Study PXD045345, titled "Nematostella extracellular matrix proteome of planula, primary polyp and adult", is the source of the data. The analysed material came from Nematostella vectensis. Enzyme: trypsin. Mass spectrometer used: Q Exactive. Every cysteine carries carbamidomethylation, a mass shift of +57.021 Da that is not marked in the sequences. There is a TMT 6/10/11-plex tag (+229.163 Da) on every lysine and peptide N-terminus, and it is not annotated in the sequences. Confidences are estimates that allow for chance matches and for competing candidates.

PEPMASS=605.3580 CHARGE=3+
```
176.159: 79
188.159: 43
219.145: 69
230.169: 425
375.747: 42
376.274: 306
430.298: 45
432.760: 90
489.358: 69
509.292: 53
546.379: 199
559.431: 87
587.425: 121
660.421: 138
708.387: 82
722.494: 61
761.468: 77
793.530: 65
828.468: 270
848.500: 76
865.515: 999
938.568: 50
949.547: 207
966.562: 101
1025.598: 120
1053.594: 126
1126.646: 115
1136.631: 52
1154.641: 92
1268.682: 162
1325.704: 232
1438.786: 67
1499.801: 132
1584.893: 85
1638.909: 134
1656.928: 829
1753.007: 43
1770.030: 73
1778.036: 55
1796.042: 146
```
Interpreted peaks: 230.169 -> tag ion, 375.747 -> b2^2+, 376.274 -> y1, 489.358 -> y2, 546.379 -> y3, 559.431 -> a1, 587.425 -> b1, 660.421 -> y4, 722.494 -> a2, 761.468 -> y5, 848.500 -> y6, 865.515 -> b3, 938.568 -> a4, 949.547 -> y7, 966.562 -> b4, 1025.598 -> a5, 1053.594 -> b5, 1126.646 -> a6, 1136.631 -> b6-H2O, 1154.641 -> b6, 1268.682 -> b7, 1325.704 -> b8, 1438.786 -> b9
Putative IDs:
#1 KYDTSTNGLK: 99%
Modified residues: only the fixed ones | Chemical formula: C72[13C]12H139N16[15N]3O24 | Calculated monoisotopic mass: 1813.0554 Da | Cleavages seen: 9 of 9 | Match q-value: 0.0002 | Protein: SPC3 (NEMVEDRAFT_v1g129977, A7SSI6) | Protein positions: 526-535 | Organism: Nematostella vectensis | Neutral mass: 1813.052 Da